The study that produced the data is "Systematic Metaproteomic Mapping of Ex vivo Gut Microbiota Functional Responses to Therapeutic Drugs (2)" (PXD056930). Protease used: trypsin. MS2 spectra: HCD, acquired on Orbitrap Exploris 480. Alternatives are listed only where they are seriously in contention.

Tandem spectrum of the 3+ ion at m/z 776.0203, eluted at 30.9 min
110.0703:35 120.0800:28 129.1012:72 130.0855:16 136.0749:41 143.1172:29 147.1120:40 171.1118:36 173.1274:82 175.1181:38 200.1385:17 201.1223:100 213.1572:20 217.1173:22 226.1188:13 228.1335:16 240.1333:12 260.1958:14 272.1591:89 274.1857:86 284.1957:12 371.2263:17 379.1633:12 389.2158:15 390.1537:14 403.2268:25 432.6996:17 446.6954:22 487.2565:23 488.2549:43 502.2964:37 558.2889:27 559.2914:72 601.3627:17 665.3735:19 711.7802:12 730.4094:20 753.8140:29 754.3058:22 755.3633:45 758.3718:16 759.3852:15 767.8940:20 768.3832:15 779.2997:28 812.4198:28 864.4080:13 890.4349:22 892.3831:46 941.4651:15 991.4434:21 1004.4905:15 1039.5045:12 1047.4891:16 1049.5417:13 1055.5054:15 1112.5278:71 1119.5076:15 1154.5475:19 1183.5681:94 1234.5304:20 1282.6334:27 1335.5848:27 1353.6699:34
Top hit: VHHC(cam)MGGLVTDDNC(cam)EVLDVR (very strong, 99%)
Modifications: carbamidomethylation on C4 and carbamidomethylation on C14
Precursor mass error: +3.9 ppm
Explained intensity: 26%
Bond coverage: 13 of 19
Neutral mass: 2325.039 Da
Fragment ions: 175.1181 [y1] | 274.1857 [y2] | 389.2158 [y3] | 502.2964 [y4] | 601.3627 [y5] | 730.4094 [y6] | 890.4349 [y7] | 1004.4905 [y8] | 1119.5076 [y9] | 1234.5304 [y10] | 1335.5848 [y11] | 779.2997 [b7] | 390.1537 [b7++] | 892.3831 [b8] | 446.6954 [b8++] | 991.4434 [b9] | 228.1335 [internal-GGL] | 371.2263 [internal-GLVT] | 110.0703 [imm H]